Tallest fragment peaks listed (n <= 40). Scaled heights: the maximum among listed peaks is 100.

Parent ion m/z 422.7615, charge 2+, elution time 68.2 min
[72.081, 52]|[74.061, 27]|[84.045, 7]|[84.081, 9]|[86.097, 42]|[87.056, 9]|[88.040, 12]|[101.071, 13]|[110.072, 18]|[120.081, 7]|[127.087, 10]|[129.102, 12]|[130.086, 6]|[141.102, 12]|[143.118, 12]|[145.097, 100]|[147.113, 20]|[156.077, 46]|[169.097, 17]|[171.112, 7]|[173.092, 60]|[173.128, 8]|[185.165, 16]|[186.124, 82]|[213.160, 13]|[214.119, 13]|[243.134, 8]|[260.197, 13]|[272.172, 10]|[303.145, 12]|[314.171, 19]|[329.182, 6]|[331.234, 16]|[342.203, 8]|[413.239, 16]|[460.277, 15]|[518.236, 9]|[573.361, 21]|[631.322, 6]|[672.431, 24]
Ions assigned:
147.113 y1
260.197 y2
331.234 y3
460.277 y4
573.361 y5
672.431 y6
173.092 b2
129.102 y1-18
130.086 y1-17
74.061 a1
145.097 a2
143.118 internal AV-28
171.112 internal AV
185.165 internal VI-28
213.160 internal VI
243.134 internal IE
314.171 internal IEA
342.203 internal VIE
413.239 internal AVIE
72.081 imm(V)
84.045 imm(E-18)
84.081 imm(K-17)
86.097 imm(L/I)
ID: TAVIEALK (almost certain)
Theoretical neutral mass: 843.5066 Da | Explained intensity: 64% | Bond coverage: 6 of 7 | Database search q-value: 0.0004 | From protein: Valine--tRNA ligase (glp-4, Q9U1Q4) | Protein positions: 420-427 | Order not fixed by the main ion series: T1-A2

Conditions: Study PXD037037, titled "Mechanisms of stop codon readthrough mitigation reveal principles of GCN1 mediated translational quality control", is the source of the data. Organisms in this study: Caenorhabditis elegans and Homo sapiens. Cleavage enzyme: trypsin. Peptides were fragmented with HCD and the spectra were recorded on Q Exactive HF.